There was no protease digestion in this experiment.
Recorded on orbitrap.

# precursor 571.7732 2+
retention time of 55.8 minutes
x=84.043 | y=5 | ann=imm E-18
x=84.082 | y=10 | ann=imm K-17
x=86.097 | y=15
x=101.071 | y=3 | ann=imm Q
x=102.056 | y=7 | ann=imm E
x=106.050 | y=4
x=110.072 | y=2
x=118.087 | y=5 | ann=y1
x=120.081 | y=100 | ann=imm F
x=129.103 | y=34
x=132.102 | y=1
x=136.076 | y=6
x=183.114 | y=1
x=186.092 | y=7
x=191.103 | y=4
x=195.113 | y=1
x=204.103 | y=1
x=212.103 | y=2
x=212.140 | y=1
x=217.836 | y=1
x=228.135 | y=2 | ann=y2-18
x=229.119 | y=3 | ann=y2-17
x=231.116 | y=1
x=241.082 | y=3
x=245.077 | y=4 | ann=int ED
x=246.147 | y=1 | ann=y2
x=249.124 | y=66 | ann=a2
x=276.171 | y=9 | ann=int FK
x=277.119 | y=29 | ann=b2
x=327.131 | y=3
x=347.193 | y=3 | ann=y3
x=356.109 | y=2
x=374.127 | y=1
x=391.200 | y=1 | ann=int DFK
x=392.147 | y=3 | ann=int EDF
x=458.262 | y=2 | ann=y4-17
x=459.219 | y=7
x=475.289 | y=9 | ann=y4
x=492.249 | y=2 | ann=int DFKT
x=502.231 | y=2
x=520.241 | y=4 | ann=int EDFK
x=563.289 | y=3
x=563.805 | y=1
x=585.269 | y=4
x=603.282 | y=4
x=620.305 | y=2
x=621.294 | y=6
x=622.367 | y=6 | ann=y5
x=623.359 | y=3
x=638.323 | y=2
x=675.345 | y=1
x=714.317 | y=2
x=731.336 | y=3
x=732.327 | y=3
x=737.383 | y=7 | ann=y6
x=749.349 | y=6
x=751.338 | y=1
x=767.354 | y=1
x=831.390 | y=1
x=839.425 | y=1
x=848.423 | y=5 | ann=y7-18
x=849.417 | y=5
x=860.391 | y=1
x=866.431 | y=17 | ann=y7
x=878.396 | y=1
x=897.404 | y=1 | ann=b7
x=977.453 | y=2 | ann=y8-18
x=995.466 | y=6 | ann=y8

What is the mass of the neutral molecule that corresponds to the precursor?
Mass (neutral) 1141.532 Da, computed as (m/z − 1.00728) × 2.

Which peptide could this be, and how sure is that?
FEEDFKTQV
Chance of being right: 99%
Lower-ranked matches: -

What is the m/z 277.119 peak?
The annotation at m/z 277.119 is b2, which stands for the first 2 residues (FE), charge 1+.

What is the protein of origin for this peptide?
Striatin-interacting protein 2 (STRIP2, Q9ULQ0), residues 84 to 92.

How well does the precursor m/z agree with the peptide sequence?
theoretical_mz=571.7719; error=+2.4 ppm.